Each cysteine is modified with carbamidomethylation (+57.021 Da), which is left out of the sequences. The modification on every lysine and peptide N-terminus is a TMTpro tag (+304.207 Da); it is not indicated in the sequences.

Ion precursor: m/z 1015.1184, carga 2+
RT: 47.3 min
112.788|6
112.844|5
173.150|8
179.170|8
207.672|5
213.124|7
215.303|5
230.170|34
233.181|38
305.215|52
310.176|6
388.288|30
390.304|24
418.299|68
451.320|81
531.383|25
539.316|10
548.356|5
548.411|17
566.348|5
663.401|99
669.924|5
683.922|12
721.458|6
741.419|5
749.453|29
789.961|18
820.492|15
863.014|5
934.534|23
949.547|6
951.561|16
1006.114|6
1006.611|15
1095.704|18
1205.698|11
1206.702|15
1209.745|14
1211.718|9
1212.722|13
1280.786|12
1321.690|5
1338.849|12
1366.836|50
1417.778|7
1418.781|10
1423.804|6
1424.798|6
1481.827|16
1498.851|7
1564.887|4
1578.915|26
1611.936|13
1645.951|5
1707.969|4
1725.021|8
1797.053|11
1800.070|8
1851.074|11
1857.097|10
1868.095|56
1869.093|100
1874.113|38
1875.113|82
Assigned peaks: intact tag (305.215); a1 (390.304); b1 (418.299); y1 (451.320); b2 (531.383); y4++ (548.356); y2 (566.348); y3 (663.401); b6++ (683.922); a3 (721.458); y7-NH3++ (741.419); b3 (749.453); b8++ (789.961); b4 (820.492); b5 (934.534); precursor-H2O++ (1006.114); precursor-NH3++ (1006.611); y4 (1095.704); y5 (1209.745); y6 (1280.786); a6 (1338.849); b6 (1366.836); y7-NH3 (1481.827); y7 (1498.851); b8 (1578.915); y8 (1611.936)
Rank 1: LLW[+31.9898]ANKPDK (highly likely)
Molecular formula: C75[13C]21H156N16[15N]6O24; Bond coverage: 8 of 8; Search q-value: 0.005; Species: Homo sapiens; Observed mass: 2028.222 Da; Order taken from the database: none

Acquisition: The sample analysed here came from Homo sapiens. The sample: material: cells; health: childhood B cell precursor acute lymphoblastic leukemia; extract: soluble protein after heat treatment; fraction: 55. Digestion: trypsin. Fragmentation was carried out by HCD, with Q Exactive HF as the instrument.